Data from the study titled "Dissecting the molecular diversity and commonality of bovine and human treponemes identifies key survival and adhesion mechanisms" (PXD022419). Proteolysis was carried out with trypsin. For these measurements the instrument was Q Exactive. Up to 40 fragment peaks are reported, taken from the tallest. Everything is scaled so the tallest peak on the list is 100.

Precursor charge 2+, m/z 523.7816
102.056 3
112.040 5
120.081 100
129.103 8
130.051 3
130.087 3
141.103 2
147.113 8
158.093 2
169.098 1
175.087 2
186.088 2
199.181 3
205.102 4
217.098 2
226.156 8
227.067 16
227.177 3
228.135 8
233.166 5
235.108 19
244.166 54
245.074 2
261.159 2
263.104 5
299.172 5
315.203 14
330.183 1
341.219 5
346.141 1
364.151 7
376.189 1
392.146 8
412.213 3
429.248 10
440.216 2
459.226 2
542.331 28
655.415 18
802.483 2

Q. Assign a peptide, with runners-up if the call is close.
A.
* [Acetyl]-SDFILNAPK (0.99)

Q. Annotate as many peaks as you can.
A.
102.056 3 a1
112.040 5 none
120.081 100 Imm-F
129.103 8 y1-H2O
130.051 3 b1
130.087 3 y1-NH3
141.103 2 internal AP-CO
147.113 8 y1
158.093 2 internal NA-CO
169.098 1 internal AP
175.087 2 none
186.088 2 internal NA
199.181 3 internal IL-CO
205.102 4 none
217.098 2 none
226.156 8 y2-H2O
227.067 16 b2-H2O
227.177 3 internal IL
228.135 8 internal LN
233.166 5 internal FI-CO
235.108 19 internal DF-CO
244.166 54 y2
245.074 2 b2
261.159 2 internal FI
263.104 5 internal DF
299.172 5 internal LNA
315.203 14 y3
330.183 1 none
341.219 5 internal ILN
346.141 1 none
364.151 7 a3
376.189 1 internal DFI
392.146 8 b3
412.213 3 none
429.248 10 y4
440.216 2 none
459.226 2 none
542.331 28 y5
655.415 18 y6
802.483 2 y7

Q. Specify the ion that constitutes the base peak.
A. At m/z 120.081: Imm-F, corresponding to the immonium ion of phenylalanine.

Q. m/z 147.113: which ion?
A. You are looking at y1 at m/z 147.113, which corresponds to the last residue (K), charge 1+.

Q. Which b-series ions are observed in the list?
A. b1, b2 and b3.

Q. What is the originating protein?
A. Large ribosomal subunit protein uL15 (rplO, A0AA87NP19, Treponema medium), residues 2 to 10.